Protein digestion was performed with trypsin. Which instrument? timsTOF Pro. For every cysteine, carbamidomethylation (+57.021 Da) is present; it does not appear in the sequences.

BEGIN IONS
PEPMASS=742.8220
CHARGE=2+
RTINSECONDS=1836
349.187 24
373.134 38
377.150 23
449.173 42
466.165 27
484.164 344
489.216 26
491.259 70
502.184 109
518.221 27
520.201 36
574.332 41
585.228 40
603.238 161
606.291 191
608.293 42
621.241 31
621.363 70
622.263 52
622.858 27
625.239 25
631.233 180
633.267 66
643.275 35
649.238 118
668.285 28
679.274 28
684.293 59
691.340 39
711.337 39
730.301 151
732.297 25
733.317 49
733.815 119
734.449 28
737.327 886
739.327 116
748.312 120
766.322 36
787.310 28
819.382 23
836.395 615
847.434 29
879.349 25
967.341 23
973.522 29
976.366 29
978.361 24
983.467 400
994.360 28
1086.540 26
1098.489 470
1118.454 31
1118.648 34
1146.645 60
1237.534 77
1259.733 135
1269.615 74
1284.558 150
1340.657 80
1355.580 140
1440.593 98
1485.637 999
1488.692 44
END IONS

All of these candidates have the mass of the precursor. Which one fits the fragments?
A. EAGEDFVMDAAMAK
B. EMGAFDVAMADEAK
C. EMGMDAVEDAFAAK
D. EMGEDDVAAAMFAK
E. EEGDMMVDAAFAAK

(A)
Ion matches (b and y): 13 for A, 1 for B, 2 for C, 1 for D and 2 for E.

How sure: 99%
What each peak is:
  349.187 y3
  373.134 AGED internal
  484.164 b5-H2O
  491.259 y5
  502.184 b5
  606.291 y6
  631.233 b6-H2O
  649.238 b6
  730.301 b7-H2O
  733.815 precursor-H2O++
  737.327 y7
  748.312 b7
  819.382 y8-NH3
  836.395 y8
  879.349 b8
  976.366 b9-H2O
  983.467 y9
  994.360 b9
  1098.489 y10
  1118.454 b11-H2O
  1284.558 y12
  1355.580 y13